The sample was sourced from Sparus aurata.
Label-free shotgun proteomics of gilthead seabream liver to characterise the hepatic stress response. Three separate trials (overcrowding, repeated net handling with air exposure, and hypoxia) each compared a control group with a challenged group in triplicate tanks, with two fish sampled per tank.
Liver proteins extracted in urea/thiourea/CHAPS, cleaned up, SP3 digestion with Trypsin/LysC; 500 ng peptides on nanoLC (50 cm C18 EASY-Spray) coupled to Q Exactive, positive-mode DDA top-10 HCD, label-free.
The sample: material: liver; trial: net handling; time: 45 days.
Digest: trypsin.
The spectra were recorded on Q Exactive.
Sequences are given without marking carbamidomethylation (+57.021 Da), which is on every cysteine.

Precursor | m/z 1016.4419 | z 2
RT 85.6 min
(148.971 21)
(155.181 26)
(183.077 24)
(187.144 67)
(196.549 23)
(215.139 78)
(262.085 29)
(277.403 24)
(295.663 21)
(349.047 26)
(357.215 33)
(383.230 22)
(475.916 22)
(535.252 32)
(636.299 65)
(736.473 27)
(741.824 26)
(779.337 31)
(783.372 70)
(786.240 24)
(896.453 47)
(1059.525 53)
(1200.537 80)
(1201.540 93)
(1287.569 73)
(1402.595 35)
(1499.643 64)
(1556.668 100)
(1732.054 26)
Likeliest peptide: TLTCGPDSGSCLFTCEVK [0.99]
Modifications: only the fixed ones
Calculated monoisotopic mass: 2030.8747 Da
Intensity explained: 69%
Bonds covered: 10 of 17
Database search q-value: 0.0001
Measured neutral mass: 2030.869 Da
Annotated peaks: a2+ 187.144, b2+ 215.139, int. TC 262.085, y3-H2O+ 357.215, y4+ 535.252, y5+ 636.299, y6+ 783.372, y7+ 896.453, y10+ 1200.537, y10+ iso1 1201.540, y11+ 1287.569, y12+ 1402.595, y13+ 1499.643, y14+ 1556.668